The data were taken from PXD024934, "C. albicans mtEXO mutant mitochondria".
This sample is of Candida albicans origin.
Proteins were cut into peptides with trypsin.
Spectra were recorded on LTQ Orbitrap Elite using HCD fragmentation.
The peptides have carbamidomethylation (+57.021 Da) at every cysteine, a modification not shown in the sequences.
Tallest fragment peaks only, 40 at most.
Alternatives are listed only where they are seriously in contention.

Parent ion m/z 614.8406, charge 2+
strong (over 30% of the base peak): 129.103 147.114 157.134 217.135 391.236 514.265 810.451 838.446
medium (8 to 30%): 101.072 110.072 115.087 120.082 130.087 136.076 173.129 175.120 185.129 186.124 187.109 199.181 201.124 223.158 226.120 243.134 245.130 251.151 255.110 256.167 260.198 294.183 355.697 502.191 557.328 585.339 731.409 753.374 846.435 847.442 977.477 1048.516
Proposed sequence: DRIEVPQPFK (prob. 99%)
Mods: none
Formula: C56H89N15O16
Share of listed intensity explained: 61%
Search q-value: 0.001
Source protein: 2-oxoglutarate dehydrogenase, mitochondrial (KGD1, A0A1D8PJ26)
Residues: 219-228
Precursor neutral mass: 1227.667 Da
Order not shown by the fragments: R2-E4, V5-P6
Peak labels: y1+ at 147.114, y2+ at 294.183, y3+ at 391.236, y9++ at 557.328, b4+ at 514.265, b6++ at 355.697, b7+ at 838.446, y1-H2O+ at 129.103, y1-NH3+ at 130.087, b2-NH3+ at 255.110, a7+ at 810.451, int PF-CO at 217.135, int PQ at 226.120, int IE at 243.134, int PF at 245.130, Q immonium at 101.072, F immonium at 120.082